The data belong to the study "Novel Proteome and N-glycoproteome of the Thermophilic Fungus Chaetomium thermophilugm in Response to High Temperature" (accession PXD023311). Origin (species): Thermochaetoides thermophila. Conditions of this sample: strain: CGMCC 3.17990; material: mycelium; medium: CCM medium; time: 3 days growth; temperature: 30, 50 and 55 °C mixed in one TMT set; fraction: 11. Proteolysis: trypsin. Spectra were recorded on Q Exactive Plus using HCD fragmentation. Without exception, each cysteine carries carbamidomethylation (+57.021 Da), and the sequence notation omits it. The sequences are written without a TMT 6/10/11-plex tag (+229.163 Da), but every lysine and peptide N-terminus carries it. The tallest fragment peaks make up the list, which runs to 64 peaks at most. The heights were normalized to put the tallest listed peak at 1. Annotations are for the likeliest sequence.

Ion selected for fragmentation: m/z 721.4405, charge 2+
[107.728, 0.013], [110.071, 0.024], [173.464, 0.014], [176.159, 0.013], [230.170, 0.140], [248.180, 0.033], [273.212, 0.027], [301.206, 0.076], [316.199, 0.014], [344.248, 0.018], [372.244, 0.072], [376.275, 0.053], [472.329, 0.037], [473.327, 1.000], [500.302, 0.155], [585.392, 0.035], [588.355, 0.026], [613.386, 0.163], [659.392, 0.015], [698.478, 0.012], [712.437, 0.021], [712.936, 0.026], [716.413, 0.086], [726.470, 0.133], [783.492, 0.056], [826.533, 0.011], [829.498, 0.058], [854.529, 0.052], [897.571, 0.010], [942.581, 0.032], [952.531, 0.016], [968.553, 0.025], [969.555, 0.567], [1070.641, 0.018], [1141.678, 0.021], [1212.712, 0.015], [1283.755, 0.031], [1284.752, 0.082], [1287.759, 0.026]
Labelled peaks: 376.275 -> y1 +K, 473.327 -> y2 +P, 588.355 -> y3 +D, 659.392 -> y4 +A, 716.413 -> y5 +G, 829.498 -> y6 +L, 942.581 -> y7 +L, 1070.641 -> y8 +Q, 1141.678 -> y9 +A, 301.206 -> b1 +A, 372.244 -> b2 +A, 500.302 -> b3 +Q, 613.386 -> b4 +L, 726.470 -> b5 +L, 783.492 -> b6 +G, 854.529 -> b7 +A, 969.555 -> b8 +D, 952.531 -> b8-17, 273.212 -> a1, 344.248 -> a2, 585.392 -> a4, 698.478 -> a5, 826.533 -> a7, 712.437 -> precursor-18(2+), 230.170 -> whole tag, 712.936 -> precursor-18(2+)+i
Peptide: AAQLLGADPK - 99%
Modified residues: only the fixed ones
Monoisotopic mass: 1440.8706 Da
Error: -2.9 ppm
Cleavages seen: 9 of 9
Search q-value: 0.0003
Source protein: Glutathione S-transferase-like protein (CTHT_0020140, G0S391)
Precursor neutral mass: 1440.866 Da